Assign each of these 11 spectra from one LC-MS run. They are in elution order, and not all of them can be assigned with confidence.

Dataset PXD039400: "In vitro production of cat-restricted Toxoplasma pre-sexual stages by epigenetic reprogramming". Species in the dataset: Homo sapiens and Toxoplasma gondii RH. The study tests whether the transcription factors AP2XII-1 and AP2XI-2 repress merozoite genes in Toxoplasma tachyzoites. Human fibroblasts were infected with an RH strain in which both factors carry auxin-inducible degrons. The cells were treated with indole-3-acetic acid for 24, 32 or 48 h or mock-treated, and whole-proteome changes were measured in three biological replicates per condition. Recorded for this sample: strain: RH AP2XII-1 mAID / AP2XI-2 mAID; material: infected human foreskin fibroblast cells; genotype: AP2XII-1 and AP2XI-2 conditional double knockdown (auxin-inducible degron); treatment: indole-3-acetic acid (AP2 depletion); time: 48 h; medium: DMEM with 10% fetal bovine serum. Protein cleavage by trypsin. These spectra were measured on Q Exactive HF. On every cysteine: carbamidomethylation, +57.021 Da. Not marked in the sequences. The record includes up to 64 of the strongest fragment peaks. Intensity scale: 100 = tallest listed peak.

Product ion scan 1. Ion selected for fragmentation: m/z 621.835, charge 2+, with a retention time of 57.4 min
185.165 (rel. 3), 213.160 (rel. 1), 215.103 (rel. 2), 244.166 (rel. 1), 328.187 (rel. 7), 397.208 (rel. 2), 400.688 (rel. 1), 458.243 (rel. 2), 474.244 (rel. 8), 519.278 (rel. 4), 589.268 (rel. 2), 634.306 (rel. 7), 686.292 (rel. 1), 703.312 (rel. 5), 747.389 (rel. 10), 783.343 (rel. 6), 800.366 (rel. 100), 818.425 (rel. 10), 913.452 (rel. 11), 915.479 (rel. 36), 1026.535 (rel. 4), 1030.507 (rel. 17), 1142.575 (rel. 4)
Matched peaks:
185.17 a2
213.16 b2
244.17 y2
328.19 b3
397.21 int(LDPA)
458.24 y9^2
519.28 y5
634.31 y6
747.39 y7
818.43 y8
915.48 y9
1030.51 y10
Best hit: VLDPALDSTSPK
Probability correct: 99%
Alternative assignments: none close
Molecular formula: C54H91N13O20
Intensity explained: 41%

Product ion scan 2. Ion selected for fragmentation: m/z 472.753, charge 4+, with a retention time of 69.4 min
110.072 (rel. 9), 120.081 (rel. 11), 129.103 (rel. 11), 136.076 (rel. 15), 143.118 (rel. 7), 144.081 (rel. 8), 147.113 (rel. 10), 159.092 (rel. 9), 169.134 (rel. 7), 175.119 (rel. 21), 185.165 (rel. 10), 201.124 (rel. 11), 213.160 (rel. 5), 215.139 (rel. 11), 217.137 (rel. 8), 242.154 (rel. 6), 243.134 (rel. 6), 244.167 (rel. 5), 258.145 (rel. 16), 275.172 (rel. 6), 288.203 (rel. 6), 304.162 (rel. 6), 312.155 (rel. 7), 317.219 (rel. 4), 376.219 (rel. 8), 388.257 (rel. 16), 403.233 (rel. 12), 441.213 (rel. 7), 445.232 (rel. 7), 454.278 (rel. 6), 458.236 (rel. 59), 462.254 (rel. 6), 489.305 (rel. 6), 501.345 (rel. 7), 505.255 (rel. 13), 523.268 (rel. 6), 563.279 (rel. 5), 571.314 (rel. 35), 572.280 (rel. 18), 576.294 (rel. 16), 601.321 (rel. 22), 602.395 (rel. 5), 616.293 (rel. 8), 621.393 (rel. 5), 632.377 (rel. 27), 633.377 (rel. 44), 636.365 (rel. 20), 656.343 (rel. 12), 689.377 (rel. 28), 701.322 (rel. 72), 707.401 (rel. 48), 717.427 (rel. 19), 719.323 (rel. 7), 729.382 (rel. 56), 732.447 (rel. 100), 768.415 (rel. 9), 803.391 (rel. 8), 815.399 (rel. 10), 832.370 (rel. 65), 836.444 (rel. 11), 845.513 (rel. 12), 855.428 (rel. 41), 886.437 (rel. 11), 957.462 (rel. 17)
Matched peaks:
110.07 H immonium
129.10 y1-H2O
143.12 a2
147.11 y1
159.09 W immonium
258.15 y2-NH3
275.17 y2
388.26 y3
445.23 b4
458.24 b8^2
501.35 y4
571.31 y10-H2O^2
601.32 b6
602.40 y5
717.43 y6
729.38 b7
Best hit: IGHHGVQWQGADTLIQK
Probability correct: 99%
Alternative assignments: none close
Molecular formula: C84H130N26O24
Intensity explained: 27%

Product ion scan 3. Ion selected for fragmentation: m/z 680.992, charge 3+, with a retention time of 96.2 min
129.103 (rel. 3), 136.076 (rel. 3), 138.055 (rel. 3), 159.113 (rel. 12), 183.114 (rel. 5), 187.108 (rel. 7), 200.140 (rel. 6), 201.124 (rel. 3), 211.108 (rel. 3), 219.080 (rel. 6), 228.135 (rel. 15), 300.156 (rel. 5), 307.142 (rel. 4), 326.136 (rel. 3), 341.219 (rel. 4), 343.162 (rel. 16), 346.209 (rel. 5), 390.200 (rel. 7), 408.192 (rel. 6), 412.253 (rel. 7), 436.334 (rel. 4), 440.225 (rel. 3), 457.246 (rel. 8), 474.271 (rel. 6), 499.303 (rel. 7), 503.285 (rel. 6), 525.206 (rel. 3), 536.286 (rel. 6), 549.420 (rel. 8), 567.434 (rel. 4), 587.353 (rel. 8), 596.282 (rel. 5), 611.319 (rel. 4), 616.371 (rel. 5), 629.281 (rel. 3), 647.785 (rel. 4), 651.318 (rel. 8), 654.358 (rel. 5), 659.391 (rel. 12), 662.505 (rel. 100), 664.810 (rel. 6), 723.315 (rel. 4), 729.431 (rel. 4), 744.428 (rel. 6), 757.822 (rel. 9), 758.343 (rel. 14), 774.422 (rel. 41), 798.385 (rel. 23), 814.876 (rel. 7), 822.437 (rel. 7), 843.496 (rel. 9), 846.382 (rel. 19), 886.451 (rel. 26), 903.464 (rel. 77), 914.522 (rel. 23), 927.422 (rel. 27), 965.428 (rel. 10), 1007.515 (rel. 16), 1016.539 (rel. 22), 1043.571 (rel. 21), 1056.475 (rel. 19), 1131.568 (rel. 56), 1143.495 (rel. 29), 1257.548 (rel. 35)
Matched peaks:
129.10 y1-H2O
159.11 a2
187.11 b2
300.16 int(LAD)
307.14 y2
341.22 int(LNL)
408.19 y3
412.25 int(LNLA)
536.29 y4
629.28 y10^2
651.32 y5
757.82 y13^2
798.39 y6
927.42 y7
1056.48 y8
1143.50 y9
1257.55 y10
Best hit: SVLNLADANSEEFDKTCK
Probability correct: 99%
Alternative assignments: none close
Molecular formula: C85H137N23O33S
Intensity explained: 24%

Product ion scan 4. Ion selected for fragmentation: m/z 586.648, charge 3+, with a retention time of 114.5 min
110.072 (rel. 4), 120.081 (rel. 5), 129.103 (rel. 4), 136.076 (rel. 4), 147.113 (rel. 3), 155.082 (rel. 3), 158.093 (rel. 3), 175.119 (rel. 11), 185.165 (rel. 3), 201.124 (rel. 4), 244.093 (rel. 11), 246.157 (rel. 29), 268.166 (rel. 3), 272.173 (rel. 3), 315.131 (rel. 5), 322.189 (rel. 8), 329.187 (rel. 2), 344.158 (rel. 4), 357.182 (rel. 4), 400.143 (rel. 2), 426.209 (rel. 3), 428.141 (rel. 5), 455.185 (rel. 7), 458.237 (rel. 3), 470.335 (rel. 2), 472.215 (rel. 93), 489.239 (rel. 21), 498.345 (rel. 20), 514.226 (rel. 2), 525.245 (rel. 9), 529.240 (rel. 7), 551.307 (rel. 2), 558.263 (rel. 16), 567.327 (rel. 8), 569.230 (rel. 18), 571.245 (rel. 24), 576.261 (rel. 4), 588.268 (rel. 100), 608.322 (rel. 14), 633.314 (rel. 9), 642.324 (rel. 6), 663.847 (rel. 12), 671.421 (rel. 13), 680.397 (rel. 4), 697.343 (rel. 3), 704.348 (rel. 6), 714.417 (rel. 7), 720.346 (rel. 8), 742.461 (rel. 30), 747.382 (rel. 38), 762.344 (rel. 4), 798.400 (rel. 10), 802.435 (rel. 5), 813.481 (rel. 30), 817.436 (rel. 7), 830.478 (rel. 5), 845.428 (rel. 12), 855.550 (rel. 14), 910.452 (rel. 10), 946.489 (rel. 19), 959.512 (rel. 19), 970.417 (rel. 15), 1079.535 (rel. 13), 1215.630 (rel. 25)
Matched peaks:
110.07 H immonium
120.08 F immonium
129.10 y1-H2O
136.08 Y immonium
147.11 y1
155.08 b2
201.12 y4-NH3^2
268.17 b3
608.32 y11^2
663.85 y12-NH3^2
680.40 y6
802.44 y14^2
946.49 y8
1215.63 y11
Best hit: GPLFQPATHEYVSALK
Probability correct: 90%
Alternative assignments: none close
Molecular formula: C82H124N20O23
Intensity explained: 14%

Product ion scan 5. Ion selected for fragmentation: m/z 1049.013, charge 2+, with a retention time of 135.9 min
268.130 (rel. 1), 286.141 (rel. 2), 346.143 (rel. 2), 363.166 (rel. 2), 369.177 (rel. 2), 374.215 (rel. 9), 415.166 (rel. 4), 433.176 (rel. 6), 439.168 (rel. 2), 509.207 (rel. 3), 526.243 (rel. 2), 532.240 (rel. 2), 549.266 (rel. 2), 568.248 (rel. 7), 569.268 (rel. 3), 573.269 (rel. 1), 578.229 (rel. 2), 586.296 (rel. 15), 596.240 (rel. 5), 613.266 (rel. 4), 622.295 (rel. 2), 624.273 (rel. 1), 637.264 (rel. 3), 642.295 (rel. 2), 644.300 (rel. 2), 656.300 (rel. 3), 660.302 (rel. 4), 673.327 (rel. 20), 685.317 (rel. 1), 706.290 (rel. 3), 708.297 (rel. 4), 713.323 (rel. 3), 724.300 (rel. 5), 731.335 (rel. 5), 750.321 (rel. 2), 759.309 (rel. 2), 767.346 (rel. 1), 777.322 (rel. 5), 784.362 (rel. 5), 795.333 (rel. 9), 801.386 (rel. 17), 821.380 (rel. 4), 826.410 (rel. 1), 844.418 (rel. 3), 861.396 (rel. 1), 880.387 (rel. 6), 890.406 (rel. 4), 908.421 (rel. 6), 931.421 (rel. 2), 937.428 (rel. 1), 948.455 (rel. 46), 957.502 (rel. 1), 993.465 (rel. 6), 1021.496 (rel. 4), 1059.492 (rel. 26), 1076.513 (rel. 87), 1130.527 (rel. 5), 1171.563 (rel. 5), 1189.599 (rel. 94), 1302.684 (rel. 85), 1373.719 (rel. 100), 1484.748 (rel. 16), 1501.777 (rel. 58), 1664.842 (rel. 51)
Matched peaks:
268.13 b3-H2O
286.14 b3
346.14 int(PTM(ox))
363.17 int(YQA)
369.18 b4-CH4SO
374.22 y3
415.17 b4-H2O
433.18 b4
439.17 int(M(ox)YQ)
509.21 int(PTM(ox)Y)
532.24 b5-CH4SO
568.25 a5
569.27 y5-NH3
578.23 b5-H2O
586.30 y5
596.24 b5
637.26 int(PTM(ox)YQ)
656.30 y6-NH3
660.30 b6-CH4SO
673.33 y6
706.29 b6-H2O
724.30 b6
731.34 b7-CH4SO
767.35 a7
777.32 b7-H2O
784.36 y7-NH3
795.33 b7
801.39 y7
844.42 b8-CH4SO
890.41 b8-H2O
908.42 b8
931.42 y8-NH3
948.46 y8
957.50 b9-CH4SO
1021.50 b9
1059.49 y9-NH3
1076.51 y9
1189.60 y10
1302.68 y11
1373.72 y12
1484.75 y13-NH3
1501.78 y13
1664.84 y14
Best hit: SPTM(ox)YQALIQFQSPDQAR
Probability correct: 99%
Alternative assignments: none close
Molecular formula: C91H141N25O30S
Intensity explained: 93%

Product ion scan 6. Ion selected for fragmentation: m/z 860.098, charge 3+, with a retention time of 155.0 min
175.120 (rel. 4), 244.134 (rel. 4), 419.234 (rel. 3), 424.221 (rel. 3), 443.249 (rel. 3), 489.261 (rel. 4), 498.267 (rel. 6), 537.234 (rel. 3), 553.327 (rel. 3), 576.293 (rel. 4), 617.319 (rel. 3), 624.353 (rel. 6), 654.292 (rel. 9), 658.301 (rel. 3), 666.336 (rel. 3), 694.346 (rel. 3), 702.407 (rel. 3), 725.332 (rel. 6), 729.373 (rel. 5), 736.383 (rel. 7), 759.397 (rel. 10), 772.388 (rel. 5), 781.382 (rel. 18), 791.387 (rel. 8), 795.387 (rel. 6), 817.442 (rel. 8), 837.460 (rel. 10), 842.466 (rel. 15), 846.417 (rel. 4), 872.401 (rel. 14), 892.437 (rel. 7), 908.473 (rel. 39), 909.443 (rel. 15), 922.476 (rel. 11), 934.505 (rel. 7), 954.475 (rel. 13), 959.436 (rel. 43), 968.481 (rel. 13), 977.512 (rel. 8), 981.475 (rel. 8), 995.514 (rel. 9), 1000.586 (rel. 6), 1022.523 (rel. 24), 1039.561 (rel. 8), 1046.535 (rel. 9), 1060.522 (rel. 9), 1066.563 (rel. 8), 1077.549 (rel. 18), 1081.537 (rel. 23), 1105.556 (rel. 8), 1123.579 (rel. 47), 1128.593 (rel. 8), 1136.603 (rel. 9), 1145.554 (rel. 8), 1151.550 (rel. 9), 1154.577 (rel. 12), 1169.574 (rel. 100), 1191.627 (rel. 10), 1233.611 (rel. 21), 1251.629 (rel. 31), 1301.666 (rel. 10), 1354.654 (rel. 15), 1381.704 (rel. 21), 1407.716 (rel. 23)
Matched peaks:
175.12 b3-H2O^2
419.23 b9^2
489.26 b11-H2O^2
498.27 b11^2
576.29 y10-H2O^2
654.29 y5
725.33 y6
837.46 b9
872.40 y7
954.48 b22-NH3^2
959.44 y8
977.51 b11-H2O
995.51 b11
1066.56 b12
1151.55 y10-H2O
1169.57 y10
1354.65 y13
Best hit: RPLPSTGAGASASAGGAPLSFACFAEK
Probability correct: 90%
Alternative assignments: none close
Molecular formula: C112H176N32O36S
Intensity explained: 33%

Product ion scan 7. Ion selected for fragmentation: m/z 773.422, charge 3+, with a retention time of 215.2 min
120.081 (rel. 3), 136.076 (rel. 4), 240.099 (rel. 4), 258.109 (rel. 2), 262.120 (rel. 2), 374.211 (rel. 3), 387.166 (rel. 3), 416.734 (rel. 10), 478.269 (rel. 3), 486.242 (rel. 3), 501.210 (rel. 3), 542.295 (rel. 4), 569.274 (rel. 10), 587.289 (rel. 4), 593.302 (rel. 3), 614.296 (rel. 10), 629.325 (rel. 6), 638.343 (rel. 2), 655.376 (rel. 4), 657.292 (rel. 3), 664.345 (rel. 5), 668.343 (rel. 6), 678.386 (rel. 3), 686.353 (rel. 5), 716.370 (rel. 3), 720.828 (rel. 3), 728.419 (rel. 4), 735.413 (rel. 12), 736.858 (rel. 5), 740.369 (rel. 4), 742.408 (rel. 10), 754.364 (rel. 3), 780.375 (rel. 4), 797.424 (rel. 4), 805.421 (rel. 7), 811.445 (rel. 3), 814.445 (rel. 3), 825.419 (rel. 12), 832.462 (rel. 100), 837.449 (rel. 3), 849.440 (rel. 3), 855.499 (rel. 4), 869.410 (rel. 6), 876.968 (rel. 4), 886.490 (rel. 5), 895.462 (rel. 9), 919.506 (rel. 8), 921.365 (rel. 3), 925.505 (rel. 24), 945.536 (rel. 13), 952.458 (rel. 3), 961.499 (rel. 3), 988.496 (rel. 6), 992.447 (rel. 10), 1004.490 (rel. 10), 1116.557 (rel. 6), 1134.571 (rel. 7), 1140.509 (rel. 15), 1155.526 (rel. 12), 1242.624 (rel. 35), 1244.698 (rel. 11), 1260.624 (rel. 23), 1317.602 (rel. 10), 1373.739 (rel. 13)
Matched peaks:
120.08 F immonium
240.10 b2-H2O
258.11 b2
262.12 int(FN)
387.17 b3-H2O
416.73 y8^2
478.27 y4
486.24 int(PGSLM)
501.21 b4-H2O
587.29 int(PGSLMT)
614.30 b5-H2O
678.39 y6
735.41 y7
814.45 y8-H2O
832.46 y8
1242.62 b11-H2O
1244.70 y12
1260.62 b11
Best hit: EQFNISLNKGEIIPGSLMTVK
Probability correct: 90%
Alternative assignments: none close
Molecular formula: C103H172N26O32S
Intensity explained: 45%

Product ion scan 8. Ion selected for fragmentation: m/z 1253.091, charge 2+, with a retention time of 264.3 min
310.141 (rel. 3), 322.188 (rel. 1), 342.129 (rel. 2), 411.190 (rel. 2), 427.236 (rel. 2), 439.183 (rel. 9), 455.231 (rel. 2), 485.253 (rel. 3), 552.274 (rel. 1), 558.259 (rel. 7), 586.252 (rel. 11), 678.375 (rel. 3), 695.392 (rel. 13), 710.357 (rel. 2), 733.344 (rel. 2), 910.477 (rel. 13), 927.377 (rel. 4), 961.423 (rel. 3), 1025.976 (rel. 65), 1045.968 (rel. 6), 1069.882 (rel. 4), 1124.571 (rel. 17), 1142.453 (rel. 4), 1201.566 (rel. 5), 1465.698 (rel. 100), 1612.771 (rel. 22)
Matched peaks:
310.14 int(PPD)
322.19 y2
342.13 int(PDE)
427.24 a4
439.18 int(PPDE)
455.23 b4
485.25 y3
552.27 b5
586.25 int(PPDEF)
695.39 y5
733.34 y12^2
910.48 y7
1025.98 y17^2
1124.57 y9
1465.70 y12
1612.77 y13
Best hit: (pyro)-QPVFPPDEFPEDVDTNPIYFR
Probability correct: 90%
Alternative assignments: none close
Molecular formula: C118H161N25O36
Intensity explained: 88%

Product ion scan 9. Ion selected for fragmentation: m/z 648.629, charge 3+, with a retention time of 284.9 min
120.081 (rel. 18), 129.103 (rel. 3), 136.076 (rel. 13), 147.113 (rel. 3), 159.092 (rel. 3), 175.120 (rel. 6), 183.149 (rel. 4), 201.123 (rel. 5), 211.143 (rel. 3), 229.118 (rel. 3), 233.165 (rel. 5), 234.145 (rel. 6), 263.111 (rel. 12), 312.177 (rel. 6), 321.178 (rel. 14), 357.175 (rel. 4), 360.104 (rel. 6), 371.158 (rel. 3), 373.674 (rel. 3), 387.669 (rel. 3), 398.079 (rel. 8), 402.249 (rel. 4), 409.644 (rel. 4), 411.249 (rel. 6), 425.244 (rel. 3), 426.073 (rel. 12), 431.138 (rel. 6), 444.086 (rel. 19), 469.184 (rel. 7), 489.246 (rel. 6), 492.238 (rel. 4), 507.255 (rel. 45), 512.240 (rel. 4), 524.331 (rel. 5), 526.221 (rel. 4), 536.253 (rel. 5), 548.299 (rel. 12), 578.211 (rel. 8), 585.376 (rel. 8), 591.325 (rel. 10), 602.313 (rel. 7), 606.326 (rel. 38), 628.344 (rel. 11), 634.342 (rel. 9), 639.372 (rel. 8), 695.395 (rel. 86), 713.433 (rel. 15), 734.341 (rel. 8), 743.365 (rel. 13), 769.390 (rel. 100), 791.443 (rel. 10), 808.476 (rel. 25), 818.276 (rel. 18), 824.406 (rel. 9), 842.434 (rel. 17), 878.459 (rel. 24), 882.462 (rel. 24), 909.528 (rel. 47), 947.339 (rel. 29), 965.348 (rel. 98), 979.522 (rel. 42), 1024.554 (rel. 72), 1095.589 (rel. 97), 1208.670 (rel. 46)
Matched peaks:
129.10 y1-H2O
147.11 y1
947.34 b9-H2O
965.35 b9
979.52 y7
Best hit: TTSSM(ox)DPNDMM(ox)REIRK
Probability correct: 25%
Alternative assignments: TTSSM(ox)DPNDM(ox)MREIRK [15%]

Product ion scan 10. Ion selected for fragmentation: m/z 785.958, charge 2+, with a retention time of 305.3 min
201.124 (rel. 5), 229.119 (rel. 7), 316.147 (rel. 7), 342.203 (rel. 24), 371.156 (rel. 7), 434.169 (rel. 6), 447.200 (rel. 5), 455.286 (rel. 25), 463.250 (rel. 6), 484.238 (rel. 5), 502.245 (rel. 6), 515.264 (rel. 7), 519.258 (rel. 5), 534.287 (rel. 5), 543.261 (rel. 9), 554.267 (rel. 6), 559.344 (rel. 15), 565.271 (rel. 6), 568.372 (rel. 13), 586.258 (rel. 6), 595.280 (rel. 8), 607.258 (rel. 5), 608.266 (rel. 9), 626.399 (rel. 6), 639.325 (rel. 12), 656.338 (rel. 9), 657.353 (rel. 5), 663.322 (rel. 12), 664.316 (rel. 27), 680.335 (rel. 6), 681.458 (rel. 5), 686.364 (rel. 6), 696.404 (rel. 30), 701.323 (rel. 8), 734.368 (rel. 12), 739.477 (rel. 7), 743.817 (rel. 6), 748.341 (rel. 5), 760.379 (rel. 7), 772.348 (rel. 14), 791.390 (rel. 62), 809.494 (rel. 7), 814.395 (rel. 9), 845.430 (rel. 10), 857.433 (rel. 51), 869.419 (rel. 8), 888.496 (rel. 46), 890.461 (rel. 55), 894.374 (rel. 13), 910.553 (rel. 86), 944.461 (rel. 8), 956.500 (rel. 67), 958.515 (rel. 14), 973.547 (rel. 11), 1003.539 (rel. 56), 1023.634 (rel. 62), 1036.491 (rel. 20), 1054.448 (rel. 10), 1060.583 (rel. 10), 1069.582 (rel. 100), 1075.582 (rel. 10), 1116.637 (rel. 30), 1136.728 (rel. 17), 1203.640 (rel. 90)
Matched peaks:
201.12 a2
229.12 b2
342.20 b3
455.29 b4
463.25 y5
534.29 y6
568.37 b5
663.32 y7
681.46 b6
734.37 y8
791.39 y9
890.46 y10
1003.54 y11
1116.64 y12
Best hit: DLLLLLVGAEASSAAK
Probability correct: 99%
Alternative assignments: none close
Molecular formula: C70H123N17O23
Intensity explained: 26%
Apparently also in the isolation window: DVSSIIVAFGYPFR/2 at m/z 785.92, with y5 639.33, y7 857.43, y8 956.50, y9 1069.58

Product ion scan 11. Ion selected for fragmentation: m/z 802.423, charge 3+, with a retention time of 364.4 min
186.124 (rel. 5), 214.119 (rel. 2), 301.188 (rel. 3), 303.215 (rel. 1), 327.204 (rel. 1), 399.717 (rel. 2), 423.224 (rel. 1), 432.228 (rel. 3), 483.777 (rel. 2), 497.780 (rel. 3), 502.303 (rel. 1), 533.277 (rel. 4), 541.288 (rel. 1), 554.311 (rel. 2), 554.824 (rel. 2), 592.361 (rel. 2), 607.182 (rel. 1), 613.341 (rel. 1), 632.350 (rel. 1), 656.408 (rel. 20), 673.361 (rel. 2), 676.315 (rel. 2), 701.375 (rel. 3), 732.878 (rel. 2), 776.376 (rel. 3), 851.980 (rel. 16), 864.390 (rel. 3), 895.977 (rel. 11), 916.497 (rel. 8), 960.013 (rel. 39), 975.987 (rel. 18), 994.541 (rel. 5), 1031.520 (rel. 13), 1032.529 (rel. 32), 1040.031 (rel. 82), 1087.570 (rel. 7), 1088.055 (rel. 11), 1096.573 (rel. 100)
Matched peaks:
186.12 a2
214.12 b2
303.22 y2
327.20 b3
656.41 y11^2
851.98 y14^2
916.50 y15^2
960.01 y16^2
1031.52 y17-NH3^2
1040.03 y17^2
1087.57 y18-H2O^2
1088.06 y18-NH3^2
1096.57 y18^2
Best hit: NVLCSEFEDLRDIIALVDRK
Probability correct: 90%
Alternative assignments: none close
Molecular formula: C104H173N29O34S
Intensity explained: 73%